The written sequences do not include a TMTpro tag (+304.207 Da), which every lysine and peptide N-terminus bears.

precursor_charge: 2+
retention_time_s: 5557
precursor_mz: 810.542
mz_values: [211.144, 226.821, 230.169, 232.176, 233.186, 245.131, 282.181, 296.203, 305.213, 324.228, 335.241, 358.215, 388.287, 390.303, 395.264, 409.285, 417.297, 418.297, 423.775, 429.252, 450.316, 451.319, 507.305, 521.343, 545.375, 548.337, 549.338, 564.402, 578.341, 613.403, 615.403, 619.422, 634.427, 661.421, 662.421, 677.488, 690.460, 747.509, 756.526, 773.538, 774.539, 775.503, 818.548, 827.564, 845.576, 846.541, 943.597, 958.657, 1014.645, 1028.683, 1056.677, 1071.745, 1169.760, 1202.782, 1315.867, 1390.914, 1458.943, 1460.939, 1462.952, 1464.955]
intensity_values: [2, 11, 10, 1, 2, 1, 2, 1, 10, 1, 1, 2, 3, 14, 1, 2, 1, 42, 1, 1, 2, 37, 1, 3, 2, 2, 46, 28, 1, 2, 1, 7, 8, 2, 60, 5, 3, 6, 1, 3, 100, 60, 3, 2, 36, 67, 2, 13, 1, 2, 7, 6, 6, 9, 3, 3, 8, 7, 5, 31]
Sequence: LMLLAPIIK, 0.99
Chemical formula: C65[13C]14H140N12[15N]4O16S
Calculated monoisotopic mass: 1619.0705 Da
Explained intensity: 83%
Backbone bonds with an ion: 8 of 8
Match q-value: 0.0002
Stretches of unproven order: none
Marked peaks: int(PI) = 211.144, int(ML) = 245.131, int(LAP) = 282.181, cleaved tag = 305.213, int(PII) = 324.228, int(MLL) = 358.215, a1 = 390.303, int(LLAP) = 395.264, b1 = 418.297, int(MLLA) = 429.252, y1 = 451.319, a2 = 521.343, b2 = 549.338, y2 = 564.402, a3 = 634.427, b3 = 662.421, y3 = 677.488, a4 = 747.509, y4-H2O = 756.526, y4 = 774.539, b4 = 775.503, a5 = 818.548, y5 = 845.576, b5 = 846.541, b6 = 943.597, y6 = 958.657, a7 = 1028.683, b7 = 1056.677, y7 = 1071.745, b8 = 1169.760, y8 = 1202.782

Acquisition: Cleaved with trypsin. These spectra were measured on Orbitrap Fusion Lumos.